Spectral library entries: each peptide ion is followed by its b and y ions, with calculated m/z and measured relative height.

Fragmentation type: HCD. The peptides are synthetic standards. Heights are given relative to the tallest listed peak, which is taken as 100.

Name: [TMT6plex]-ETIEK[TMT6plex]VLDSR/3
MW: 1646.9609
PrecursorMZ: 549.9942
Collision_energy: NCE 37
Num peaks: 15
175.119 5 y(1)
262.151 74 y(2)
359.213 4 b(1)
460.260 4 b(2)
473.798 2 y(6) 2+
530.326 10 b(5) 2+
573.345 3 b(3)
579.860 10 b(6) 2+
589.330 1 y(5)
594.861 1 y(8) 2+
636.402 8 b(7) 2+
645.385 5 y(9) 2+
693.916 100 b(8) 2+
702.387 4 b(4)
737.432 6 b(9) 2+

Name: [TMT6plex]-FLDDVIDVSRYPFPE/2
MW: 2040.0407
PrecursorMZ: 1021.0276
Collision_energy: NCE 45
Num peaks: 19
148.060 2 y(1)
245.113 100 y(2)
377.239 48 b(1)
392.182 8 y(3)
448.219 2 y(7) 2+
489.234 5 y(4)
490.323 11 b(2)
605.350 22 b(3)
652.298 2 y(5)
720.377 59 b(4)
808.399 2 y(6)
819.445 20 b(5)
895.431 2 y(7)
932.529 4 b(6)
994.499 11 y(8)
1047.556 16 b(7)
1109.526 1 y(9)
1146.624 1 b(8)
1321.679 2 y(11)

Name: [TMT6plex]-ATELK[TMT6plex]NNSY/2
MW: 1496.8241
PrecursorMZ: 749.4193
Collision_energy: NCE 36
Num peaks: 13
182.081 6 y(1)
301.207 67 b(1)
402.255 34 b(2)
501.323 43 b(5) 2+
531.298 100 b(3)
558.345 43 b(6) 2+
615.366 89 b(7) 2+
644.382 75 b(4)
658.882 50 b(8) 2+
854.457 59 y(5)
967.541 60 y(6)
1096.584 31 y(7)
1197.631 59 y(8)

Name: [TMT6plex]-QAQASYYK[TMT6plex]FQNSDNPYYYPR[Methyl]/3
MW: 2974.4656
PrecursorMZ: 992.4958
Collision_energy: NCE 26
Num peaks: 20
189.135 7 y(1)
286.187 19 y(2)
358.229 30 b(1)
429.266 14 b(2)
449.251 10 y(3)
557.324 18 b(3)
628.362 10 b(4)
699.893 32 b(8) 2+
773.427 20 b(9) 2+
837.456 20 b(10) 2+
872.430 20 y(6)
894.478 19 b(11) 2+
937.994 10 b(12) 2+
967.984 7 y(13) 2+
986.473 77 y(7)
995.507 100 b(13) 2+
1052.529 36 b(14) 2+
1182.587 10 b(16) 2+
1264.118 9 b(17) 2+
1309.629 14 y(19) 2+

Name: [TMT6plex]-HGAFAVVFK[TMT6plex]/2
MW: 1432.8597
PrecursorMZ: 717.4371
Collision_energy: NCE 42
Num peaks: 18
321.682 5 b(4) 2+
357.200 5 b(5) 2+
367.229 81 b(1)
376.276 100 y(1)
424.251 59 b(2)
495.288 81 b(3)
523.344 89 y(2)
622.413 62 y(3)
642.356 80 b(4)
713.393 99 b(5)
721.481 26 y(4)
792.518 21 y(5)
812.462 52 b(6)
911.530 24 b(7)
939.586 14 y(6)
1010.624 4 y(7)
1058.599 5 b(8)
1067.645 17 y(8)

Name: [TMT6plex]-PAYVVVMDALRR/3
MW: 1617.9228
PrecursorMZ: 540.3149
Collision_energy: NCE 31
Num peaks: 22
175.119 38 y(1)
258.174 100 y(4) 2+
315.688 4 y(5) 2+
381.208 9 y(6) 2+
398.260 7 b(2)
430.742 12 y(7) 2+
444.304 3 y(3)
480.276 6 y(8) 2+
515.341 7 y(4)
529.811 3 y(9) 2+
561.323 31 b(3)
611.342 4 y(10) 2+
630.368 12 y(5)
646.861 2 y(11) 2+
660.392 48 b(4)
722.913 42 b(11) 2+
759.460 39 b(5)
761.409 13 y(6)
858.529 12 b(6)
860.477 5 y(7)
959.545 2 y(8)
1104.596 16 b(8)

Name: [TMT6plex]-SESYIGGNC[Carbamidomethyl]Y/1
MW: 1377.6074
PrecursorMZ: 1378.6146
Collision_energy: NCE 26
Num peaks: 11
317.202 4 b(1)
342.112 3 y(2)
446.245 14 b(2)
533.277 15 b(3)
683.282 6 y(6)
696.340 58 b(4)
809.424 100 b(5)
866.446 32 b(6)
923.467 23 b(7)
1037.510 35 b(8)
1197.541 26 b(9)

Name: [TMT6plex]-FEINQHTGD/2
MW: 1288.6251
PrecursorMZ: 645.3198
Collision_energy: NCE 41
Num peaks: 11
134.045 1 y(1)
191.066 4 y(2)
292.114 2 y(3)
377.239 21 b(1)
429.173 5 y(4)
499.766 2 b(6) 2+
506.281 100 b(2)
550.290 1 b(7) 2+
619.365 54 b(3)
733.408 82 b(4)
861.467 45 b(5)

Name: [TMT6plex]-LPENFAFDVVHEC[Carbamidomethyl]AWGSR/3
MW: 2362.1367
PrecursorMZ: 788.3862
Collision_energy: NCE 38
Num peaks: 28
175.119 18 y(1)
262.151 5 y(2)
319.172 13 y(3)
343.254 62 b(1)
501.714 50 y(8) 2+
505.252 12 y(4)
551.248 7 y(9) 2+
569.350 26 b(3)
576.289 13 y(5)
600.783 3 y(10) 2+
683.393 100 b(4)
731.830 3 y(12) 2+
736.320 42 y(6)
749.898 3 b(11) 2+
814.420 6 b(12) 2+
830.461 33 b(5)
865.362 63 y(7)
901.498 36 b(6)
1002.421 69 y(8)
1010.952 3 y(17) 2+
1048.567 4 b(7)
1101.489 25 y(9)
1163.593 42 b(8)
1200.558 11 y(10)
1262.662 9 b(9)
1315.585 9 y(11)
1361.730 9 b(10)
1462.653 8 y(12)

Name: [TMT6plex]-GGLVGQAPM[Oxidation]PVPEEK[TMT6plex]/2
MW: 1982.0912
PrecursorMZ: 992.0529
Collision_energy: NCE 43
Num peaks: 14
287.192 13 b(1)
344.213 50 b(2)
376.276 44 y(1)
457.297 88 b(3)
505.318 30 y(2)
556.366 47 b(4)
613.387 36 b(5)
634.361 6 y(3)
731.414 100 y(4)
741.446 65 b(6)
812.483 33 b(7)
830.482 3 y(5)
909.536 3 b(8)
927.535 12 y(6)

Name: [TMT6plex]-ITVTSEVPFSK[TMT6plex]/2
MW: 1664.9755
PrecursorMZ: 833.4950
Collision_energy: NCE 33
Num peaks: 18
343.254 50 b(1)
376.276 18 y(1)
444.302 31 b(2)
463.308 18 y(2)
543.370 27 b(3)
610.376 3 y(3)
644.418 17 b(4)
707.429 100 y(4)
731.450 7 b(5)
806.497 18 y(5)
860.493 37 b(6)
935.540 5 y(6)
959.561 34 b(7)
1022.572 9 y(7)
1123.620 14 y(8)
1203.682 2 b(9)
1222.688 5 y(9)
1323.736 12 y(10)